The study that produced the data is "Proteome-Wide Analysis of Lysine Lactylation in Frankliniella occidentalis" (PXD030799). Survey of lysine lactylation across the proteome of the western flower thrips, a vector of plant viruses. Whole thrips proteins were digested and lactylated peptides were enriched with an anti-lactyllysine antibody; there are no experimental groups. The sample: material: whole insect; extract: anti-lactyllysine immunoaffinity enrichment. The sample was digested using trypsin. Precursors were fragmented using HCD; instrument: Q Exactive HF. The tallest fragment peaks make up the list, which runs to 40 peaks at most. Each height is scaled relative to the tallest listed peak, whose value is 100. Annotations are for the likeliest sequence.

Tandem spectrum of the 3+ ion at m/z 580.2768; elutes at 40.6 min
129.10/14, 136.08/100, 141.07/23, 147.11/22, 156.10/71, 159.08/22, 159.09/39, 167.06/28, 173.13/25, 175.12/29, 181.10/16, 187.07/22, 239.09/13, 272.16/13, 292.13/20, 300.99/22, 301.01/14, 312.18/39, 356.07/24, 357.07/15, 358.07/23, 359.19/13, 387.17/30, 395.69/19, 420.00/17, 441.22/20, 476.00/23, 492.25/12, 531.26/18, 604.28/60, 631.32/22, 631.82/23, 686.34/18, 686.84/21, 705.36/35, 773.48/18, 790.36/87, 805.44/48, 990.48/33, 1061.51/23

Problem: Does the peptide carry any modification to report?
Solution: Yes, the peptide is modified: lactylation on K5.

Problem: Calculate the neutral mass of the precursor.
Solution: 1737.809 Da, found by subtracting 1.00728 from the m/z and multiplying the difference by 3.

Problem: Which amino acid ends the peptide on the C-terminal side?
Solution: Arginine, R.

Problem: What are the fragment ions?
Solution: 136.08 [immonium Y], 159.08 [a2], 159.09 [immonium W], 175.12 [y1], 187.07 [b2], 272.16 [K[Lactyl]A internal], 292.13 [YQ internal], 312.18 [y2], 359.19 [K[Lactyl]AS internal], 387.17 [y5-NH3++], 395.69 [y5++], 441.22 [y3], 492.25 [YQK[Lactyl] internal], 531.26 [y8++], 604.28 [y4], 631.32 [y9++], 631.82 [y9++ 13C], 686.34 [y10-H2O++], 686.84 [y10-NH3++], 790.36 [y5], 990.48 [y7], 1061.51 [y8]

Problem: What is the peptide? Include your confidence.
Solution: {"ADYQK[Lactyl]ASIWYEHR": 0.90}

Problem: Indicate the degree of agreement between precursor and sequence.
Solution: Calculated m/z: 580.2776; error: -1.4 ppm.